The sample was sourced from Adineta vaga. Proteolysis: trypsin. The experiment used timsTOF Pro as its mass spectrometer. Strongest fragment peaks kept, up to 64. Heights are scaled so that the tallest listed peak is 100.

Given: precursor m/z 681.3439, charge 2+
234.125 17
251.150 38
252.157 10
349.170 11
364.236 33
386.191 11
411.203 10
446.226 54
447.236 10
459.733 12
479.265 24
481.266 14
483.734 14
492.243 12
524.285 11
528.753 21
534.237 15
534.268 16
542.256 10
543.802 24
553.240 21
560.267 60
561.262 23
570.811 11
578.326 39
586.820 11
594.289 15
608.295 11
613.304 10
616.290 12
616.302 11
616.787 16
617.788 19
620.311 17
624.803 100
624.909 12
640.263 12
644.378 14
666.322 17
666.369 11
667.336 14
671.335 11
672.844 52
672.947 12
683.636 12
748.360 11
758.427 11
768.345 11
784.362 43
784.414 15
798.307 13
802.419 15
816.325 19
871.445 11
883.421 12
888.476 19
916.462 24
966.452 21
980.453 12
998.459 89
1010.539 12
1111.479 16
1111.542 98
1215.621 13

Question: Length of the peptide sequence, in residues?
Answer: Peptide length = 12 residues.

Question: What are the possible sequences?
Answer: IHIDVSHNPSDK (99%)

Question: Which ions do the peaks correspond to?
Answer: 251.150 b_2 | 349.170 y_3 | 364.236 b_3 | 446.226 y_4 | 479.265 b_4 | 542.256 y_5-H2O | 560.267 y_5 | 578.326 b_5 | 608.295 b_11++ | 616.290 y_11-NH3++ | 616.787 y_11-NH3++ 13C | 624.803 y_11++ | 784.362 y_7 | 784.414 b_7-H2O | 802.419 b_7 | 883.421 y_8 | 888.476 a_8 | 916.462 b_8 | 980.453 y_9-H2O | 998.459 y_9 | 1111.542 y_10

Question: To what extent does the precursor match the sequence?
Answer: theoretical_mz=681.3440; error=-0.2 ppm.